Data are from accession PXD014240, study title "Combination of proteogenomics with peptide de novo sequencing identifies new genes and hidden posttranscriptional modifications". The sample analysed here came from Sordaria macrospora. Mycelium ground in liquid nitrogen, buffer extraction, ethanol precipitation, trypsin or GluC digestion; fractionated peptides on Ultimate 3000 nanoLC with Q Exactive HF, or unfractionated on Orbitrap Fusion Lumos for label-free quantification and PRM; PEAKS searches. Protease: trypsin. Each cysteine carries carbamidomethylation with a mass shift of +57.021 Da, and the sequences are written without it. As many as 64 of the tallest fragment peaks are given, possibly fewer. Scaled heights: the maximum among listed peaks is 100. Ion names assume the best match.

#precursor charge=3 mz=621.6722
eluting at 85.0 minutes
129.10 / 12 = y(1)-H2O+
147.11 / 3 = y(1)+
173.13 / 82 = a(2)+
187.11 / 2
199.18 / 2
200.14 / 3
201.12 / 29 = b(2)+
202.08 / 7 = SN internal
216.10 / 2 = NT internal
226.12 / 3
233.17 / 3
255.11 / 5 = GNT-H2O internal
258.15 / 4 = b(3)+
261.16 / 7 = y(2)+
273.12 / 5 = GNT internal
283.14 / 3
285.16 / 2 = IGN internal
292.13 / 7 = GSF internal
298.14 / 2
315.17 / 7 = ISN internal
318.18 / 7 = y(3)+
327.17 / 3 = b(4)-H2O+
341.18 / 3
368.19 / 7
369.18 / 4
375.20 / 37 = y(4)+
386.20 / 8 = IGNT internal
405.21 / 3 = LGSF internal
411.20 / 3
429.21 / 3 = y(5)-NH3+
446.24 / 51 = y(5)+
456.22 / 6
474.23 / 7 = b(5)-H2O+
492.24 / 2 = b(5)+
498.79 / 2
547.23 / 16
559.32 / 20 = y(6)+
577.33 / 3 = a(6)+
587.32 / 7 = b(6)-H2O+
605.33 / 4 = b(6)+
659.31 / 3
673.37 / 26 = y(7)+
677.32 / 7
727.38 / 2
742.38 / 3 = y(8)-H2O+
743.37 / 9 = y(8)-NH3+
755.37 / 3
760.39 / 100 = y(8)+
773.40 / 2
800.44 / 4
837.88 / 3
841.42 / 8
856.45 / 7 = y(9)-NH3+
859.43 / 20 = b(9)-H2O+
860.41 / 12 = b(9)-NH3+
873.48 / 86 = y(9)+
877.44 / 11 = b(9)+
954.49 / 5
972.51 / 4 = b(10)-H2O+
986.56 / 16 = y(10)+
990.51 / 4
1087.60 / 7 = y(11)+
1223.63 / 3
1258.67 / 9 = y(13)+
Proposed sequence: SLGSFIGNTLISNLAGGNK [near certain, 99%]
Modifications: none
Chemical formula: C81H135N23O27
Calculated monoisotopic mass: 1861.9898 Da
Precursor mass error: +2.7 ppm
Backbone bonds with an ion: 15 of 18
Protein: WW domain-containing protein (SMACR_02435, A0A8S8ZQM9)
Organism: Sordaria macrospora
Residues the ladder does not order: S1-L2, S4-F5, G7-N8